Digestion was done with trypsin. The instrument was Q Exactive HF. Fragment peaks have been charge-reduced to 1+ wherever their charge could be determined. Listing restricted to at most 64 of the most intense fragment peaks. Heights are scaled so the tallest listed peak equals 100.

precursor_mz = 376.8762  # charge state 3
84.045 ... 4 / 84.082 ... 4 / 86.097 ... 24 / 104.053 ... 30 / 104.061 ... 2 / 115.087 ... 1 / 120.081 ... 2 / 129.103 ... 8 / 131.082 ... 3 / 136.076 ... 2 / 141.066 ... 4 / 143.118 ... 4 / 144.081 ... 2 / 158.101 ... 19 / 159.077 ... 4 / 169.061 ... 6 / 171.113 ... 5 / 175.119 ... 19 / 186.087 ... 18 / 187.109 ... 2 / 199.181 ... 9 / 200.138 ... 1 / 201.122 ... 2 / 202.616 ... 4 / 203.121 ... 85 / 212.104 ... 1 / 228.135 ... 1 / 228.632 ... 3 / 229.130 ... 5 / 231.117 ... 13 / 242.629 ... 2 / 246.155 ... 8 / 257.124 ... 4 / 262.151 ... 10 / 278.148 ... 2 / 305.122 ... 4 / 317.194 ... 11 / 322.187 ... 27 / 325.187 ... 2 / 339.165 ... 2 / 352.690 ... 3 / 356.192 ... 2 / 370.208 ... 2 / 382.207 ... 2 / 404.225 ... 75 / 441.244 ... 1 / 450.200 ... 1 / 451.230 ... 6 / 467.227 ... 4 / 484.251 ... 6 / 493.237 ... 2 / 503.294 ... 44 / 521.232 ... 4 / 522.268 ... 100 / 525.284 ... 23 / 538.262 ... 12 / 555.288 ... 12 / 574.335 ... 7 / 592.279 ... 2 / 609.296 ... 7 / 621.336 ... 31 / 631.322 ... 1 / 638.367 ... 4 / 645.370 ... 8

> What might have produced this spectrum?
- ANLGQAAVSAAR, 99%

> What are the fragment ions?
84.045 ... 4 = imm(Q-NH3) / 84.082 ... 4 = unassigned / 86.097 ... 24 = imm(L/I) / 104.053 ... 30 = unassigned / 104.061 ... 2 = unassigned / 115.087 ... 1 = unassigned / 120.081 ... 2 = unassigned / 129.103 ... 8 = unassigned / 131.082 ... 3 = unassigned / 136.076 ... 2 = unassigned / 141.066 ... 4 = unassigned / 143.118 ... 4 = unassigned / 144.081 ... 2 = unassigned / 158.101 ... 19 = unassigned / 159.077 ... 4 = unassigned / 169.061 ... 6 = b2-NH3 / 171.113 ... 5 = unassigned / 175.119 ... 19 = y1 / 186.087 ... 18 = b2 / 187.109 ... 2 = unassigned / 199.181 ... 9 = unassigned / 200.138 ... 1 = unassigned / 201.122 ... 2 = unassigned / 202.616 ... 4 = y4²⁺ / 203.121 ... 85 = unassigned / 212.104 ... 1 = unassigned / 228.135 ... 1 = unassigned / 228.632 ... 3 = unassigned / 229.130 ... 5 = y2-NH3 / 231.117 ... 13 = unassigned / 242.629 ... 2 = unassigned / 246.155 ... 8 = y2 / 257.124 ... 4 = GQA internal / 262.151 ... 10 = unassigned / 278.148 ... 2 = unassigned / 305.122 ... 4 = unassigned / 317.194 ... 11 = y3 / 322.187 ... 27 = unassigned / 325.187 ... 2 = unassigned / 339.165 ... 2 = b4-NH3 / 352.690 ... 3 = unassigned / 356.192 ... 2 = b4 / 370.208 ... 2 = LGQA internal / 382.207 ... 2 = unassigned / 404.225 ... 75 = y4 / 441.244 ... 1 = unassigned / 450.200 ... 1 = unassigned / 451.230 ... 6 = unassigned / 467.227 ... 4 = b5-NH3 / 484.251 ... 6 = b5 / 493.237 ... 2 = unassigned / 503.294 ... 44 = y5 / 521.232 ... 4 = unassigned / 522.268 ... 100 = unassigned / 525.284 ... 23 = unassigned / 538.262 ... 12 = b6-NH3 / 555.288 ... 12 = b6 / 574.335 ... 7 = y6 / 592.279 ... 2 = unassigned / 609.296 ... 7 = b7-NH3 / 621.336 ... 31 = unassigned / 631.322 ... 1 = unassigned / 638.367 ... 4 = unassigned / 645.370 ... 8 = y7